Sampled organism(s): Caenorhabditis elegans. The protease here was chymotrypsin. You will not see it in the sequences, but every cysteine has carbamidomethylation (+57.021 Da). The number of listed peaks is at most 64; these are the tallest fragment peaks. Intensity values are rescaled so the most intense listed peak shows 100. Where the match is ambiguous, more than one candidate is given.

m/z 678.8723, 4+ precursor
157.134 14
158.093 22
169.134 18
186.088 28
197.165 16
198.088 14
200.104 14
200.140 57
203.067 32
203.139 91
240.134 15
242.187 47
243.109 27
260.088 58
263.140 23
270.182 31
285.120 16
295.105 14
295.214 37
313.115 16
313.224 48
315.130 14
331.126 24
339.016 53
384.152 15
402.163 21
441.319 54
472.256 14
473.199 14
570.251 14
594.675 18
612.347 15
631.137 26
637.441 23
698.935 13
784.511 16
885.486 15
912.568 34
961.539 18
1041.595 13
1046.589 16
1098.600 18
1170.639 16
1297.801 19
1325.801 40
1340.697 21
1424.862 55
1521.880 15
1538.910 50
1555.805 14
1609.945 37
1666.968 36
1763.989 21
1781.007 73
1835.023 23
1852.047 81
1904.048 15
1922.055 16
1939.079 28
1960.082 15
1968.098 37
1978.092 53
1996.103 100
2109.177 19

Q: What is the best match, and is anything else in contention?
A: AKLKPVFQKDGLVNAGNASGISDGAAAL 99%

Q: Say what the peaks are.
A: internal-NA-CO (158.093); internal-NA (186.088); internal-GAA (200.104); b2 (200.140); internal-SD (203.067); y2 (203.139); internal-KL (242.187); internal-NAG (243.109); internal-SDG (260.088); internal-GLV (270.182); b3-H2O (295.214); b3 (313.224); internal-DGAA (315.130); internal-SDGA (331.126); b4 (441.319); internal-PVFQ (472.256); b6 (637.441); b7 (784.511); b8 (912.568); b19-NH3++ (961.539); b21-NH3++ (1046.589); a12 (1297.801); b12 (1325.801); b13 (1424.862); b14-NH3 (1521.880); b14 (1538.910); b15 (1609.945); b16 (1666.968); b17-NH3 (1763.989); b17 (1781.007); b18-NH3 (1835.023); b18 (1852.047); b19-NH3 (1922.055); b19 (1939.079); a20 (1968.098); b20-H2O (1978.092); b20 (1996.103); b21 (2109.177)

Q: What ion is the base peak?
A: Peak at m/z 1996.103, assigned b20: the first 20 residues (AKLKPVFQKDGLVNAGNASG), charge 1+.

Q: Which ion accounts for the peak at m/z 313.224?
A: m/z 313.224 is labelled b3, which refers to the first 3 residues (AKL), charge 1+.

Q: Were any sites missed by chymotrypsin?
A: Missed cleavages: 3; C-terminal to L3, F7 and L12.

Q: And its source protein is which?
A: 3-ketoacyl-CoA thiolase, mitochondrial (acaa-2, O45552), residues 231 to 258.